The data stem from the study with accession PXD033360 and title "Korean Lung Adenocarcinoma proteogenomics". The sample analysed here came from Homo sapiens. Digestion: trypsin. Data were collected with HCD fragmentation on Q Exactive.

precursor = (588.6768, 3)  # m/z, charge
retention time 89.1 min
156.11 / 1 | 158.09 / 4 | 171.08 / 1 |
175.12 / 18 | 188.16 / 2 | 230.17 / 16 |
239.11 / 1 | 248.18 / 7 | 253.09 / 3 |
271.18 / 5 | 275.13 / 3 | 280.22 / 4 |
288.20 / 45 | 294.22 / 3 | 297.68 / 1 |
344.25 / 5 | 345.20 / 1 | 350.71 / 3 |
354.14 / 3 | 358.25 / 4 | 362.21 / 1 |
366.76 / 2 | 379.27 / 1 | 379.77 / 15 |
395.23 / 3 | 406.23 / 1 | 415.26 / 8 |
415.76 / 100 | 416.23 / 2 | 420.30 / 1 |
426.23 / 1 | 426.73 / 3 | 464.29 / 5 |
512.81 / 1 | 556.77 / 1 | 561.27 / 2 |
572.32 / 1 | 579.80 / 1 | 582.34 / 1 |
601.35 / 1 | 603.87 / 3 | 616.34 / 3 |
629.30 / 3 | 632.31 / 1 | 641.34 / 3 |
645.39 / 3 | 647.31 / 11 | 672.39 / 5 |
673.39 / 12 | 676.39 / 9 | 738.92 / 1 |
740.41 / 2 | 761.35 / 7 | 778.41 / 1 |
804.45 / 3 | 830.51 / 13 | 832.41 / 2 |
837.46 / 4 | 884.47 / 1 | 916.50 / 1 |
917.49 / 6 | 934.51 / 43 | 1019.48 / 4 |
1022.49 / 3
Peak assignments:
175.12 y1 +R
288.20 y2 +L
641.34 y5 +THD
740.41 y6 +V
837.46 y7 +P
934.51 y8 +P
294.22 b1(2+) +(tmt)-K(tmt)
358.25 b2(2+) +Q
830.51 b3 +D
415.76 b3(2+)
464.29 b4(2+) +P
512.81 b5(2+) +P
738.92 b9(2+)
158.09 y1-17
271.18 y2-17
916.50 y8-18
917.49 y8-17
603.87 b7-18(2+)
672.39 b8-18(2+)
239.11 int TH
253.09 int HD
354.14 int THD
395.23 int PPVT
647.31 int PPVTHD
230.17 tag ion
Best candidate: (tmt)-K(tmt)QDPPVTHDLR
P(correct): 0.99
Other candidates: none in contention
Mods: a TMT 6/10/11-plex tag on the N-terminus and a TMT 6/10/11-plex tag on K1
Chemical formula: C72[13C]8H132N20[15N]2O22
Matched intensity: 70%
Backbone bonds with an ion: 8 of 10
Order taken from the database: T7-D9